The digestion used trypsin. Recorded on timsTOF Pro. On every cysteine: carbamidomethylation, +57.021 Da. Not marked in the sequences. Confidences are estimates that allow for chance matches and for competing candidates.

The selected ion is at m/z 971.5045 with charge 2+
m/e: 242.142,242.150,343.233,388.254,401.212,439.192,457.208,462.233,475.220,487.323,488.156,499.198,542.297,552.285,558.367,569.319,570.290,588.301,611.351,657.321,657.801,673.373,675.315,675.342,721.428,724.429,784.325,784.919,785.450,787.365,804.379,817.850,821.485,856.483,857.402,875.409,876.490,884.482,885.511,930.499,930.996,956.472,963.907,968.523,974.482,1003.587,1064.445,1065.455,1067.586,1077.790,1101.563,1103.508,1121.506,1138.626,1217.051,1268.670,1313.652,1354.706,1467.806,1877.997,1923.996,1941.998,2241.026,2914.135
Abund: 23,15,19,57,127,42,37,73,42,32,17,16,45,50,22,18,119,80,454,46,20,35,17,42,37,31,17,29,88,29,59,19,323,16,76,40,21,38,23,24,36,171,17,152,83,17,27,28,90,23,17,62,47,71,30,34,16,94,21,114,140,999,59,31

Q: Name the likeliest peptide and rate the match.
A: EPFTLSEAVM(ox)PIPLPER - confident, 99%

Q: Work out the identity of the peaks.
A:
- y3, 401.212
- y5, 611.351
- y6, 724.429
- y7, 821.485
- y8, 968.523
- y9, 1067.586
- y10, 1138.626
- y12, 1354.706
- y13, 1467.806
- y14 2+, 784.919
- b4, 475.220
- b5, 588.301
- b6, 675.342
- b7, 804.379
- b8, 875.409
- b9, 974.482
- b10, 1121.506
- y9-CH4SO, 1003.587
- b4-H2O, 457.208
- b5-H2O, 570.290
- b6-H2O, 657.321
- b8-H2O, 857.402
- b9-H2O, 956.472
- b10-H2O, 1103.508
- b12-H2O, 1313.652
- precursor, 1941.998

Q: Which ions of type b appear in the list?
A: b4, b5, b6, b7, b8, b9 and b10.

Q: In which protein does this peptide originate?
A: Peptidase S1 domain-containing protein (GSONMT00030399001, A0A060YZR6, Oncorhynchus mykiss), residues 191 to 207 (other genes whose proteins hold it: 12).

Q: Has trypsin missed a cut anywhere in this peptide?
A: No missed cleavages.

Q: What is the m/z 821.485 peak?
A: The ion y7 accounts for m/z 821.485: the last 7 residues (PIPLPER), charge 1+.